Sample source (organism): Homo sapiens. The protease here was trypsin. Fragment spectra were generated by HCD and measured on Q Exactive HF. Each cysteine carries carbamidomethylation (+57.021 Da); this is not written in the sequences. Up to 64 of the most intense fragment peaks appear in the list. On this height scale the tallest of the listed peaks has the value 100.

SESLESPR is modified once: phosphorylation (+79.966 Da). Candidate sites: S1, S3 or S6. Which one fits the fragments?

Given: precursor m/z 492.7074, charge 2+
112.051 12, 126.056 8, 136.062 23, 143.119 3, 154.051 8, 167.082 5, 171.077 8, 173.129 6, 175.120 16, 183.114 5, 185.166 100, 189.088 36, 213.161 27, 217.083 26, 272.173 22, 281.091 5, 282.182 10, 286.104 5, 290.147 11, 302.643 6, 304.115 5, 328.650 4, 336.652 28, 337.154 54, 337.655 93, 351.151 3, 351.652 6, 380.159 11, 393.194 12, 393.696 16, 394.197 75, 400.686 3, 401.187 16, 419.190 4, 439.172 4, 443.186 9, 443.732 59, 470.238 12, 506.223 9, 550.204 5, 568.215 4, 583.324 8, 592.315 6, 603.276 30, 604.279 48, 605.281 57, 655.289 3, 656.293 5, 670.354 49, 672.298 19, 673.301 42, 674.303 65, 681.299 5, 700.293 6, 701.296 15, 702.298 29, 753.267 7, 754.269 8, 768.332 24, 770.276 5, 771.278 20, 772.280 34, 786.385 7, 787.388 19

Putting the modification on S6 matches b3 at 304.115, y3 at 439.172 and y5 at 681.299; putting it on S3 does not. b2 at 217.083, y5 at 681.299 and y6 at 768.332 will fit S6 but will not fit S1. Position of the modification: S6. Written out: SESLES[Phospho]PR.

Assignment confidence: almost certain
Fragment ions: 175.120 = y1; 189.088 = a2; 217.083 = b2; 272.173 = y2; 286.104 = b3-H2O; 304.115 = b3; 439.172 = y3; 470.238 = y4-H3PO4; 550.204 = y4-H2O; 568.215 = y4; 583.324 = y5-H3PO4; 670.354 = y6-H3PO4; 681.299 = y5; 768.332 = y6